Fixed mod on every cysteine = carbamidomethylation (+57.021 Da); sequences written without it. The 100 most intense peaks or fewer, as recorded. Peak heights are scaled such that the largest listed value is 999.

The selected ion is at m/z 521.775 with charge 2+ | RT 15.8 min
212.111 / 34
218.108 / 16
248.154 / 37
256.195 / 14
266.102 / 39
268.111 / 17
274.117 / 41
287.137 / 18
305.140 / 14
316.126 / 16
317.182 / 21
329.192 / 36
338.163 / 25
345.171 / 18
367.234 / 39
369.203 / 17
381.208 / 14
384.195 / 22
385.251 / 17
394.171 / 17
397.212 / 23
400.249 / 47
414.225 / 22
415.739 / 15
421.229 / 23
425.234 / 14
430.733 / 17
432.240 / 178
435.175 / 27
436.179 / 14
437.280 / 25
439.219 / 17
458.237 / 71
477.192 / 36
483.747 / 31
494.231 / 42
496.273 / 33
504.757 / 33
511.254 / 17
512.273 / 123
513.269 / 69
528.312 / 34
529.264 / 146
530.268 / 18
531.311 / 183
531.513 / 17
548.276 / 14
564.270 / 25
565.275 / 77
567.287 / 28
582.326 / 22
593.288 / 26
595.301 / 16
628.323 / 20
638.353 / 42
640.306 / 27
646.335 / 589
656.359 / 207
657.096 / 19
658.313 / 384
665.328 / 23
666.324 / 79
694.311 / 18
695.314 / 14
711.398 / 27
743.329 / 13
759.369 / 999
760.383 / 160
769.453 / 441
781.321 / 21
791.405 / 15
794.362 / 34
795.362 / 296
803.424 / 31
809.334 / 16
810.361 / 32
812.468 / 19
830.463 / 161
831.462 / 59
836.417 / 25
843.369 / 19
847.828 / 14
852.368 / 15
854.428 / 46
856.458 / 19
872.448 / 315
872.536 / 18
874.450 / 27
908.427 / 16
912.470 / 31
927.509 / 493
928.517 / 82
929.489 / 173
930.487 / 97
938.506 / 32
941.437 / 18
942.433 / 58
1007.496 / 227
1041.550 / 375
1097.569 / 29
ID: GIITEAEPGR, probability 99%
PTMs: none; Chemical formula: C44H75N13O16; Bonds covered: 6 of 9; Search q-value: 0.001; From protein: Fructose-bisphosphate aldolase (PDIGIT_LOCUS9079, A0A9W4XPH1); Location: 132-141
Annotation: 329.192 [y3]; 367.234 [b4-H2O]; 385.251 [b4]; 458.237 [y4]; 496.273 [b5-H2O]; 511.254 [y5-H2O]; 513.269 [precursor-NH3²⁺]; 529.264 [y5]; 530.268 [y5+i]; 640.306 [y6-H2O]; 658.313 [y6]; 759.369 [y7]; 854.428 [y8-H2O]; 872.448 [y8]

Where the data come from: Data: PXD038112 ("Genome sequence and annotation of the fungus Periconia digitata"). Material from Periconia digitata was analysed. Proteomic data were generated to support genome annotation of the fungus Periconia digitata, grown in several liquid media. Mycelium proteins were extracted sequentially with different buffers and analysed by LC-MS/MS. Mycelium ground in liquid nitrogen, sequential Tris/NaCl/urea/guanidine extraction, reduction, alkylation, trypsin digestion, C18 cleanup; nanoUHPLC timsTOF Pro PASEF DDA, Aurora C18 column, 57 min gradient. Sample conditions: strain: Y3 (CNCM I-4278); material: mycelium. Peptides were generated by digestion with trypsin. The instrument in this experiment was timsTOF Pro.